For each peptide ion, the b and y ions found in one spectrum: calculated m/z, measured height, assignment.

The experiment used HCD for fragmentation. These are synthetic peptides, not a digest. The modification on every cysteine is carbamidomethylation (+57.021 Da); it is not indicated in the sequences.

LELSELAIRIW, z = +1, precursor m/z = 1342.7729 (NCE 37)
(243.134 100) (b2)
(356.218 48) (b3)
(443.250 31) (b4)
(572.293 51) (b5)
(771.488 33) (y6)

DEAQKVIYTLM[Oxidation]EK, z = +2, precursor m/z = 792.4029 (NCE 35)
(147.113 26) (y1)
(245.077 100) (b2)
(276.155 14) (y2)
(316.114 42) (b3)
(423.191 29) (y3)
(444.173 17) (b4)
(536.275 12) (y4)
(570.820 6) (y9++)
(572.267 6) (b5)
(637.323 18) (y5)
(671.336 26) (b6)
(784.420 12) (b7)
(800.386 23) (y6)
(913.470 25) (y7)
(947.483 3) (b8)
(1012.538 18) (y8)
(1048.531 3) (b9)
(1140.633 9) (y9)
(1268.692 2) (y10)

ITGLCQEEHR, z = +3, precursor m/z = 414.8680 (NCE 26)
(156.593 1) (y2++)
(175.119 14) (y1)
(215.139 15) (b2)
(272.160 8) (b3)
(312.178 20) (y2)
(349.664 1) (y5++)
(385.245 1) (b4)
(429.680 52) (y6++)
(441.220 16) (y3)
(486.222 25) (y7++)
(514.733 74) (y8++)
(565.256 100) (y9++)
(570.263 32) (y4)
(698.322 35) (y5)
(858.352 51) (y6)
(971.436 4) (y7)
(1028.458 2) (y8)

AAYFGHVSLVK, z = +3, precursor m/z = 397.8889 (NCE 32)
(143.081 56) (b2)
(147.113 100) (y1)
(246.181 30) (y2)
(341.716 57) (y6++)
(359.265 5) (y3)
(370.227 56) (y7++)
(443.761 96) (y8++)
(446.297 38) (y4)
(525.293 37) (y9++)
(545.366 39) (y5)
(560.811 15) (y10++)
(682.425 21) (y6)
(739.446 85) (y7)
(886.515 44) (y8)